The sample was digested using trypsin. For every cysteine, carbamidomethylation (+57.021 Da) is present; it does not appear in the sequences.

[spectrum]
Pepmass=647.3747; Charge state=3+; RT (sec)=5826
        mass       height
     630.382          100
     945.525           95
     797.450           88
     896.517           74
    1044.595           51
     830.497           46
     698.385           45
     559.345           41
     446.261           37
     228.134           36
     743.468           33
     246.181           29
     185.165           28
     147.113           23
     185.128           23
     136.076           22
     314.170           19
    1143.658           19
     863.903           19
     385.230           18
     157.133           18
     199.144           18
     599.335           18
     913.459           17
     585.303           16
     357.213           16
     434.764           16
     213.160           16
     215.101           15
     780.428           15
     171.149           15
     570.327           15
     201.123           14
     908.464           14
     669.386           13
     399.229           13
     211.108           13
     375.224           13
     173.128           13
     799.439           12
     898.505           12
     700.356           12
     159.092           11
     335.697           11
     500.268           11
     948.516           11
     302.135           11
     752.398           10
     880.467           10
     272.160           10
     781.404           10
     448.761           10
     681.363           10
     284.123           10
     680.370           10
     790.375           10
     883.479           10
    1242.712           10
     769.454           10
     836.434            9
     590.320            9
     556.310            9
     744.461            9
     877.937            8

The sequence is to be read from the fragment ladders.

Neutral mass 1939.102 Da (precursor m/z 647.3747, 3+).

From a start of water plus a proton (19.018), the y ions read from the C-terminal end:
y1 147.113: +128.095 = K
y2 246.181: +99.068 = V
y3 375.224: +129.043 = E
y4 446.261: +71.037 = A
y5 559.345: +113.084 = L/I
y6 630.382: +71.037 = A
y7 743.468: +113.086 = L/I
y8 830.497: +87.029 = S
y9 945.525: +115.028 = D
y10 1044.595: +99.070 = V
y11 1143.658: +99.063 = V
Subtract the last y ion from the whole peptide (MH+): 796.45 = an open gap

b series, N-terminal residue first, counted from a proton (1.007):
b2 228.134: +227.127 = tentatively A + R, or L/I + N, or Q + V, order unknown
b ion 585.303: +357.169 = an open gap
b ion 698.385: +113.082 = L/I
b ion 797.450: +99.065 = V
b ion 896.517: +99.067 = V

The steps fix <gap 227.127><gap 357.169>LVVVDSLALAEVK, where a mass stands for residues that they leave open. I and L are not distinguished.

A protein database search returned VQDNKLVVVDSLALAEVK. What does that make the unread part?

Gap 227.127 -> VQ (227.127)
Gap 357.169 -> DNK (357.165)
Total: 1939.099 Da calculated, 1939.102 Da from the precursor.

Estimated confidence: 99%
Marked peaks: 147.113 = y1, 157.133 = int(LA-CO), 171.149 = int(VV-CO), 173.128 = int(SL-CO), 185.128 = int(LA), 185.165 = int(LV-CO), 199.144 = int(VV), 201.123 = int(SL), 211.108 = b2-NH3, 213.160 = int(LV), 215.101 = int(VD), 228.134 = b2, 246.181 = y2, 272.160 = int(SLA), 284.123 = int(VDS-H2O), 302.135 = int(VDS), 314.170 = int(VVD), 357.213 = y3-H2O, 375.224 = y3, 399.229 = b7^2, 446.261 = y4, 448.761 = b8^2, 559.345 = y5, 585.303 = b5, 590.320 = b11-H2O^2, 599.335 = b11^2, 630.382 = y6, 680.370 = b6-H2O, 681.363 = b6-NH3, 698.385 = b6, 743.468 = y7, 769.454 = a7, 780.428 = b7-NH3, 797.450 = b7, 830.497 = y8, 896.517 = b8, 945.525 = y9, 1044.595 = y10, 1143.658 = y11